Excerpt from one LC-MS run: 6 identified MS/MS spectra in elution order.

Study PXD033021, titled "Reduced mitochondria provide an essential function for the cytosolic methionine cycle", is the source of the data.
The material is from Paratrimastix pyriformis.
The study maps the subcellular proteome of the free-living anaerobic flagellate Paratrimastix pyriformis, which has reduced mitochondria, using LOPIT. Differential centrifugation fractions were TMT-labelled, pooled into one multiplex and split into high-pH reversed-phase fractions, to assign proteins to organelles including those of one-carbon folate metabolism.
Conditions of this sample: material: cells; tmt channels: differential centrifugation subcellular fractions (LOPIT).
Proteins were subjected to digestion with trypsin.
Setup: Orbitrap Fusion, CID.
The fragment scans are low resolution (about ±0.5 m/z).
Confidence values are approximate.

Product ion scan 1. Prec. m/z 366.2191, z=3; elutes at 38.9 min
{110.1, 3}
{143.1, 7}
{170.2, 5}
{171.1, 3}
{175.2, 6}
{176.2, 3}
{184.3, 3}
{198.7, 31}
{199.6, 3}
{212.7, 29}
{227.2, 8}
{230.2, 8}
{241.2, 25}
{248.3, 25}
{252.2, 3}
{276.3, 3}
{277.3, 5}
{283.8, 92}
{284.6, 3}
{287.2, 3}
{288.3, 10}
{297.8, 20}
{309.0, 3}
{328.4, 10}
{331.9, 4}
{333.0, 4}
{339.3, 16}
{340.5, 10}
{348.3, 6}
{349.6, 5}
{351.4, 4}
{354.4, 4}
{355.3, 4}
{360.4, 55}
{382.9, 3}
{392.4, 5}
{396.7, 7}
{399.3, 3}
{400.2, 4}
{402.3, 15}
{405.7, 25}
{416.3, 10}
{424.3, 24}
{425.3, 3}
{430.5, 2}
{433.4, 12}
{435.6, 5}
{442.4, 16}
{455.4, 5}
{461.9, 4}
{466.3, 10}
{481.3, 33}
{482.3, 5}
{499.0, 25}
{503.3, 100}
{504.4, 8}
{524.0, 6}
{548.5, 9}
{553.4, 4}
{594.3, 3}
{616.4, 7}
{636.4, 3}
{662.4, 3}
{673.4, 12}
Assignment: [TMT6plex]-GHGITNLR (0.99)
Theoretical neutral mass: 1095.6352 Da
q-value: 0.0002
Taxon: Paratrimastix pyriformis
Interpreted peaks:
{110.1, 3} immonium H
{143.1, 7} ?
{170.2, 5} ?
{171.1, 3} ?
{175.2, 6} y1
{176.2, 3} ?
{184.3, 3} ?
{198.7, 31} ?
{199.6, 3} ?
{212.7, 29} b2 2+
{227.2, 8} ?
{230.2, 8} ?
{241.2, 25} b3 2+
{248.3, 25} ?
{252.2, 3} y4 2+
{276.3, 3} ?
{277.3, 5} ?
{283.8, 92} ?
{284.6, 3} ?
{287.2, 3} b1
{288.3, 10} y2
{297.8, 20} b4 2+
{309.0, 3} ?
{328.4, 10} y6-H2O 2+
{331.9, 4} ?
{333.0, 4} ?
{339.3, 16} b5-H2O 2+
{340.5, 10} ?
{348.3, 6} b5 2+
{349.6, 5} ?
{351.4, 4} ?
{354.4, 4} ?
{355.3, 4} ?
{360.4, 55} precursor-H2O 3+
{382.9, 3} ?
{392.4, 5} ?
{396.7, 7} ?
{399.3, 3} ?
{400.2, 4} ?
{402.3, 15} y3
{405.7, 25} y7 2+ or b6 2+
{416.3, 10} ?
{424.3, 24} b2
{425.3, 3} b2 isotope
{430.5, 2} ?
{433.4, 12} ?
{435.6, 5} ?
{442.4, 16} ?
{455.4, 5} ?
{461.9, 4} b7 2+
{466.3, 10} ?
{481.3, 33} b3
{482.3, 5} b3 isotope
{499.0, 25} ?
{503.3, 100} y4
{504.4, 8} y4 isotope
{524.0, 6} ?
{548.5, 9} ?
{553.4, 4} ?
{594.3, 3} b4
{616.4, 7} y5
{636.4, 3} ?
{662.4, 3} ?
{673.4, 12} y6

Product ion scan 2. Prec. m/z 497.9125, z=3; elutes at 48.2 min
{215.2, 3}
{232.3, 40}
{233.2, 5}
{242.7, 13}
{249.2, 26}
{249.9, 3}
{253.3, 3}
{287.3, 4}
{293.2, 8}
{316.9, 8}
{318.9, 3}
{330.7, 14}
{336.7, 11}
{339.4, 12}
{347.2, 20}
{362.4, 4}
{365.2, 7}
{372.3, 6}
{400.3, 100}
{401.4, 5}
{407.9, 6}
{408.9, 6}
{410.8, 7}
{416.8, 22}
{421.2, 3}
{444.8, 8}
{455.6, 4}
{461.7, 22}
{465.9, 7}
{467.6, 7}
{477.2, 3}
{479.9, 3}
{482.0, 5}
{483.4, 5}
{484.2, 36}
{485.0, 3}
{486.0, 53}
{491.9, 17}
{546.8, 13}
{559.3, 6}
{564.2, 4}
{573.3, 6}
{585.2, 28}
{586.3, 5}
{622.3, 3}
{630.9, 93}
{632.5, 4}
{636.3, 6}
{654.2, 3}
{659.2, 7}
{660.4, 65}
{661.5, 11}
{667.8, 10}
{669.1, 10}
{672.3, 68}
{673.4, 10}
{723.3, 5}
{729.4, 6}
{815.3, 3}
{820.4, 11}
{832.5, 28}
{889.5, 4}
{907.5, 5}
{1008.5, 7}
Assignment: [TMT6plex]-GIPYC[Carbamidomethyl]STHDGR (0.99)
Theoretical neutral mass: 1490.7139 Da
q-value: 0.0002
Taxon: Paratrimastix pyriformis
Interpreted peaks:
{215.2, 3} ?
{232.3, 40} y2
{233.2, 5} ?
{242.7, 13} y4 2+
{249.2, 26} b3 2+
{249.9, 3} ?
{253.3, 3} ?
{287.3, 4} b1
{293.2, 8} y5 2+
{316.9, 8} ?
{318.9, 3} ?
{330.7, 14} b4 2+
{336.7, 11} y6 2+
{339.4, 12} ?
{347.2, 20} y3
{362.4, 4} ?
{365.2, 7} ?
{372.3, 6} a2
{400.3, 100} b2
{401.4, 5} b2 isotope
{407.9, 6} ?
{408.9, 6} ?
{410.8, 7} b5 2+
{416.8, 22} y7 2+
{421.2, 3} ?
{444.8, 8} ?
{455.6, 4} ?
{461.7, 22} ?
{465.9, 7} ?
{467.6, 7} ?
{477.2, 3} ?
{479.9, 3} ?
{482.0, 5} ?
{483.4, 5} ?
{484.2, 36} y4
{485.0, 3} y4 isotope
{486.0, 53} ?
{491.9, 17} precursor-H2O 3+
{546.8, 13} y9 2+
{559.3, 6} ?
{564.2, 4} ?
{573.3, 6} b8 2+
{585.2, 28} y5
{586.3, 5} y5 isotope
{622.3, 3} ?
{630.9, 93} b9 2+
{632.5, 4} ?
{636.3, 6} ?
{654.2, 3} ?
{659.2, 7} ?
{660.4, 65} b4
{661.5, 11} b4 isotope
{667.8, 10} ?
{669.1, 10} ?
{672.3, 68} y6
{673.4, 10} y6 isotope
{723.3, 5} ?
{729.4, 6} ?
{815.3, 3} y7-NH3
{820.4, 11} b5
{832.5, 28} ?
{889.5, 4} ?
{907.5, 5} b6
{1008.5, 7} b7

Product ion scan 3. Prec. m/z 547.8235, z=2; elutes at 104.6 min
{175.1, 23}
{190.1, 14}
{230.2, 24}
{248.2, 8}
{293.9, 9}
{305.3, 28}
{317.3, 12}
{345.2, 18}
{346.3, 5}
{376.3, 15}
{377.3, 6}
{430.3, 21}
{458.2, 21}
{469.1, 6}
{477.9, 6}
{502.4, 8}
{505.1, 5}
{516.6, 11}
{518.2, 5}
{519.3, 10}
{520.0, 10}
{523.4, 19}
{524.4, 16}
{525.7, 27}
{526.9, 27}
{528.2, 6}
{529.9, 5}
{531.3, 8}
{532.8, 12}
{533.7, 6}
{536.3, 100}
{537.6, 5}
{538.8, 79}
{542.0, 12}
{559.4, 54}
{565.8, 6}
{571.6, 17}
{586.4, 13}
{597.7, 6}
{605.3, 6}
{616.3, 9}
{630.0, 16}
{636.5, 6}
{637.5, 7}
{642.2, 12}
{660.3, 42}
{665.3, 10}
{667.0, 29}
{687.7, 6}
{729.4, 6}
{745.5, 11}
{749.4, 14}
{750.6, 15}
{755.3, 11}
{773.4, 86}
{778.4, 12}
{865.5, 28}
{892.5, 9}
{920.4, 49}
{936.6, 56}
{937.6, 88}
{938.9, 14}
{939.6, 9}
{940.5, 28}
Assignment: [TMT6plex]-SLETLFR (0.99)
Theoretical neutral mass: 1093.6334 Da
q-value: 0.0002
Taxon: Paratrimastix pyriformis
Interpreted peaks:
{175.1, 23} y1
{190.1, 14} ?
{230.2, 24} ?
{248.2, 8} ?
{293.9, 9} ?
{305.3, 28} ?
{317.3, 12} b1
{345.2, 18} ?
{346.3, 5} ?
{376.3, 15} ?
{377.3, 6} ?
{430.3, 21} b2
{458.2, 21} ?
{469.1, 6} ?
{477.9, 6} ?
{502.4, 8} ?
{505.1, 5} ?
{516.6, 11} ?
{518.2, 5} y4-H2O
{519.3, 10} y4-NH3
{520.0, 10} ?
{523.4, 19} ?
{524.4, 16} ?
{525.7, 27} ?
{526.9, 27} ?
{528.2, 6} ?
{529.9, 5} ?
{531.3, 8} a3
{532.8, 12} ?
{533.7, 6} ?
{536.3, 100} y4
{537.6, 5} ?
{538.8, 79} precursor-H2O 2+
{542.0, 12} ?
{559.4, 54} b3
{565.8, 6} ?
{571.6, 17} ?
{586.4, 13} ?
{597.7, 6} ?
{605.3, 6} ?
{616.3, 9} ?
{630.0, 16} ?
{636.5, 6} ?
{637.5, 7} ?
{642.2, 12} ?
{660.3, 42} b4
{665.3, 10} y5
{667.0, 29} ?
{687.7, 6} ?
{729.4, 6} ?
{745.5, 11} a5
{749.4, 14} ?
{750.6, 15} ?
{755.3, 11} ?
{773.4, 86} b5
{778.4, 12} y6
{865.5, 28} ?
{892.5, 9} a6
{920.4, 49} b6
{936.6, 56} ?
{937.6, 88} ?
{938.9, 14} ?
{939.6, 9} ?
{940.5, 28} ?

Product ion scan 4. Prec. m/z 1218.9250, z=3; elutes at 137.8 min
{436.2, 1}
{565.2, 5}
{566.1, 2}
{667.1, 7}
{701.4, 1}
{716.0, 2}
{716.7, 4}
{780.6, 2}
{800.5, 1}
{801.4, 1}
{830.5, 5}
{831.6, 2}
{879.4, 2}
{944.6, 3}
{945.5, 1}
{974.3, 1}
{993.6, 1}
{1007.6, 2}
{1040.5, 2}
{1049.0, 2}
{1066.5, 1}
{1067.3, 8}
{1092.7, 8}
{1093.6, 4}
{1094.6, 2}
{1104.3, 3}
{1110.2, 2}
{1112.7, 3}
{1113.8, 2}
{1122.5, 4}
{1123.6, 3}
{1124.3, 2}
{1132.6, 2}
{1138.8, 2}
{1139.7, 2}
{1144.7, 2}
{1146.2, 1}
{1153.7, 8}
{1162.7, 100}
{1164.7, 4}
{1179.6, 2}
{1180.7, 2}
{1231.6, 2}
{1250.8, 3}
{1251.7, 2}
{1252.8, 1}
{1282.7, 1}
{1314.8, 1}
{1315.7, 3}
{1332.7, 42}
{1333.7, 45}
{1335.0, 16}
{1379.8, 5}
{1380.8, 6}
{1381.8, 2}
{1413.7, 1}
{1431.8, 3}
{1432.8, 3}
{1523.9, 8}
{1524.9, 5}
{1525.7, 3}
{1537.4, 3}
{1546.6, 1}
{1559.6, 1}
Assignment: [TMT6plex]-YGPSPVYVSAEGSPFNDVQVPIDQNTVETC[Carbamidomethyl]R (0.99)
Theoretical neutral mass: 3653.7511 Da
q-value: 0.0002
Taxon: Paratrimastix pyriformis
Interpreted peaks:
{436.2, 1} ?
{565.2, 5} y4
{566.1, 2} y4 isotope
{667.1, 7} y11 2+
{701.4, 1} ?
{716.0, 2} ?
{716.7, 4} ?
{780.6, 2} ?
{800.5, 1} ?
{801.4, 1} ?
{830.5, 5} b6
{831.6, 2} b6 isotope
{879.4, 2} ?
{944.6, 3} y16 2+
{945.5, 1} ?
{974.3, 1} ?
{993.6, 1} ?
{1007.6, 2} ?
{1040.5, 2} ?
{1049.0, 2} ?
{1066.5, 1} ?
{1067.3, 8} ?
{1092.7, 8} b8
{1093.6, 4} b8 isotope
{1094.6, 2} ?
{1104.3, 3} ?
{1110.2, 2} ?
{1112.7, 3} b19 2+
{1113.8, 2} ?
{1122.5, 4} y9
{1123.6, 3} y9 isotope
{1124.3, 2} ?
{1132.6, 2} ?
{1138.8, 2} y20 2+
{1139.7, 2} ?
{1144.7, 2} ?
{1146.2, 1} ?
{1153.7, 8} ?
{1162.7, 100} ?
{1164.7, 4} ?
{1179.6, 2} b9
{1180.7, 2} ?
{1231.6, 2} ?
{1250.8, 3} b10
{1251.7, 2} b10 isotope
{1252.8, 1} ?
{1282.7, 1} ?
{1314.8, 1} ?
{1315.7, 3} ?
{1332.7, 42} y11
{1333.7, 45} ?
{1335.0, 16} ?
{1379.8, 5} b11
{1380.8, 6} ?
{1381.8, 2} ?
{1413.7, 1} ?
{1431.8, 3} y12
{1432.8, 3} y12 isotope
{1523.9, 8} b13
{1524.9, 5} b13 isotope
{1525.7, 3} ?
{1537.4, 3} ?
{1546.6, 1} ?
{1559.6, 1} ?

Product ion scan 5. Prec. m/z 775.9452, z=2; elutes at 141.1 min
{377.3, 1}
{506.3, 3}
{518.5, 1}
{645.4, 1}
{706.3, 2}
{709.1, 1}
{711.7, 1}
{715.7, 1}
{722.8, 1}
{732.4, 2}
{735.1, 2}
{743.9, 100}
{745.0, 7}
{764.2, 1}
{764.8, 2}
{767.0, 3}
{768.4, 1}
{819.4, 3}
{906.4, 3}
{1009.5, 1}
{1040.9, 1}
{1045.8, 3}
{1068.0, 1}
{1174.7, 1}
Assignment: [TMT6plex]-FESLLSPIM[Oxidation]LR (0.90)
Theoretical neutral mass: 1549.8741 Da
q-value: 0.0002
Taxon: Paratrimastix pyriformis
Interpreted peaks:
{377.3, 1} ?
{506.3, 3} b2
{518.5, 1} ?
{645.4, 1} ?
{706.3, 2} b4
{709.1, 1} ?
{711.7, 1} ?
{715.7, 1} ?
{722.8, 1} ?
{732.4, 2} y6
{735.1, 2} ?
{743.9, 100} ?
{745.0, 7} ?
{764.2, 1} ?
{764.8, 2} ?
{767.0, 3} precursor-H2O 2+
{768.4, 1} ?
{819.4, 3} b5
{906.4, 3} b6
{1009.5, 1} ?
{1040.9, 1} ?
{1045.8, 3} y9
{1068.0, 1} ?
{1174.7, 1} ?

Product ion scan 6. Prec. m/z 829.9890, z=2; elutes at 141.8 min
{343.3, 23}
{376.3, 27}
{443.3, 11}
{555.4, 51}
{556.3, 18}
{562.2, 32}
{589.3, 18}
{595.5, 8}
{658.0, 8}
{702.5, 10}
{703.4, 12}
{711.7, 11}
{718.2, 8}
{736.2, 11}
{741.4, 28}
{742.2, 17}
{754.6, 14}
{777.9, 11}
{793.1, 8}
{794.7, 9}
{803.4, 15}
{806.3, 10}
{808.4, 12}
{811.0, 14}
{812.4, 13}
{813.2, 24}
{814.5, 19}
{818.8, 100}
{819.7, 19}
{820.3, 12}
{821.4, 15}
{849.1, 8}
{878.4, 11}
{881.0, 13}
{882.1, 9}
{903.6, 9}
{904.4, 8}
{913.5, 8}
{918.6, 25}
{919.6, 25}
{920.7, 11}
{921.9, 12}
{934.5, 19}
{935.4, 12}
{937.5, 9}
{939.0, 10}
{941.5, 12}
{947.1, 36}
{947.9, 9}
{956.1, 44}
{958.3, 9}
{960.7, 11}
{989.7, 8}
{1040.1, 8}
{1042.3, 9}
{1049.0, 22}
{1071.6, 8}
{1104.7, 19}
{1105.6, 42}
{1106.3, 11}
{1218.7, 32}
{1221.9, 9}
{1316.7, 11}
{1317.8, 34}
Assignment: [TMT6plex]-LVFLTDADVIPAR (0.99)
Theoretical neutral mass: 1657.9606 Da
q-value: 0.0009
Taxon: Paratrimastix pyriformis
Interpreted peaks:
{343.3, 23} b1 or y3
{376.3, 27} ?
{443.3, 11} ?
{555.4, 51} y5
{556.3, 18} y5 isotope
{562.2, 32} ?
{589.3, 18} b3
{595.5, 8} ?
{658.0, 8} ?
{702.5, 10} b4
{703.4, 12} ?
{711.7, 11} ?
{718.2, 8} ?
{736.2, 11} ?
{741.4, 28} y7
{742.2, 17} y7 isotope
{754.6, 14} ?
{777.9, 11} ?
{793.1, 8} ?
{794.7, 9} ?
{803.4, 15} b5
{806.3, 10} ?
{808.4, 12} ?
{811.0, 14} ?
{812.4, 13} ?
{813.2, 24} ?
{814.5, 19} ?
{818.8, 100} ?
{819.7, 19} ?
{820.3, 12} ?
{821.4, 15} ?
{849.1, 8} ?
{878.4, 11} ?
{881.0, 13} ?
{882.1, 9} ?
{903.6, 9} ?
{904.4, 8} ?
{913.5, 8} ?
{918.6, 25} b6
{919.6, 25} ?
{920.7, 11} ?
{921.9, 12} ?
{934.5, 19} ?
{935.4, 12} ?
{937.5, 9} ?
{939.0, 10} ?
{941.5, 12} ?
{947.1, 36} ?
{947.9, 9} ?
{956.1, 44} ?
{958.3, 9} ?
{960.7, 11} ?
{989.7, 8} b7
{1040.1, 8} ?
{1042.3, 9} ?
{1049.0, 22} ?
{1071.6, 8} ?
{1104.7, 19} b8
{1105.6, 42} ?
{1106.3, 11} ?
{1218.7, 32} ?
{1221.9, 9} ?
{1316.7, 11} y12
{1317.8, 34} ?